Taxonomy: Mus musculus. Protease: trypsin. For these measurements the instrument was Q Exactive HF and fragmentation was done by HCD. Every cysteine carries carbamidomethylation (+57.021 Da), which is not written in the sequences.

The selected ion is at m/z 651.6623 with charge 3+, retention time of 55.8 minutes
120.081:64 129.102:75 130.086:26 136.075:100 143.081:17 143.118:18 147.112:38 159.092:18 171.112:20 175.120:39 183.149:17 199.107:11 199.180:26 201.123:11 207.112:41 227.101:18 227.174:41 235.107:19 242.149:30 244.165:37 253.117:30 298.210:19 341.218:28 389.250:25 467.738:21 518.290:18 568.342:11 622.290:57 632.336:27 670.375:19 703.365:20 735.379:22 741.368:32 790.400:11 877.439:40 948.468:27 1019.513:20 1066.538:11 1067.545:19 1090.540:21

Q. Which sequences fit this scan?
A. HNLEQLQAAASSAQDLTR (99%)

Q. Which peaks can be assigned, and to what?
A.
- 175.120: y1
- 389.250: y3
- 632.336: y5
- 703.365: y6
- 790.400: y7
- 877.439: y8
- 948.468: y9
- 1019.513: y10
- 1090.540: y11
- 622.290: b5
- 735.379: b6
- 467.738: b8^2

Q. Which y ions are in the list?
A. y1, y3, y5, y6, y7, y8, y9, y10 and y11.

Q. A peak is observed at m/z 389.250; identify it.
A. Ion y3 is the peak at m/z 389.250: the last 3 residues (LTR), charge 1+.

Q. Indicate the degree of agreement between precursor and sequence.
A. That is an error of -3.1 ppm, since the calculated m/z is 651.6643.